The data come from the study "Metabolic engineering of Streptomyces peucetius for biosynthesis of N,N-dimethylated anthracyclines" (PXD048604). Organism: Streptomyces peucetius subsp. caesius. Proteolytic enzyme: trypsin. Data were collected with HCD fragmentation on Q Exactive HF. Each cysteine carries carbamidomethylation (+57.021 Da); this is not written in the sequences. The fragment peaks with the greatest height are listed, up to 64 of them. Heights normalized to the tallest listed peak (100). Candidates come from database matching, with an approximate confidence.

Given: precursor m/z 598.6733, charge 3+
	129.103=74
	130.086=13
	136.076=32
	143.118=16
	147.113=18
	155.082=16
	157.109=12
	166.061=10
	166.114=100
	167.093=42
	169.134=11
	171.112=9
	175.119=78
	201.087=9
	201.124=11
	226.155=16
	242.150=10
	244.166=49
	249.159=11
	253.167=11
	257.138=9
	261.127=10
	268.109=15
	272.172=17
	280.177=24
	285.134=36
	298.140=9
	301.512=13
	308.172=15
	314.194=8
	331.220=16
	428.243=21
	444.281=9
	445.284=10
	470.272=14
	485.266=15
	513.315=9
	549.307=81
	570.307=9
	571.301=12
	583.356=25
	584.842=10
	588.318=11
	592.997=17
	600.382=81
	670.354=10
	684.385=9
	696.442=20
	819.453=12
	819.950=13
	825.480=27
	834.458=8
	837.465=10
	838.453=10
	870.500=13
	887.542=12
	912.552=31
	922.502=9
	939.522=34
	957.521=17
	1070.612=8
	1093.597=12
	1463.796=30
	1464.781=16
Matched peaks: 166.114: y2++, 175.119: y1, 939.522: b8, 1463.796: b14, 825.480: b7, 583.356: b5, 428.243: y8++, 696.442: b6, 592.997: precursor-NH3+++, 331.220: y2, 485.266: y9++, 470.272: b4, 819.950: y15++ iso1, 157.109: y1-H2O, 819.453: y15++, 1093.597: b10, 571.301: y5-NH3, 253.167: b2-NH3, 588.318: y5, 837.465: y8-H2O, 838.453: y8-NH3, 242.150: internal GIA, 922.502: b8-NH3, 570.307: y5-H2O, 684.385: y6-NH3, 314.194: y2-NH3
Candidate sequences:
* RIAELLENPGIAADRR (prob. 99%)
Elemental formula: C76H132N26O24
Theoretical neutral mass: 1792.9908 Da
Share of listed intensity explained: 41%
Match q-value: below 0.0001
Source protein: Phosphoenolpyruvate carboxylase (ppc, A0ABY6I6E5)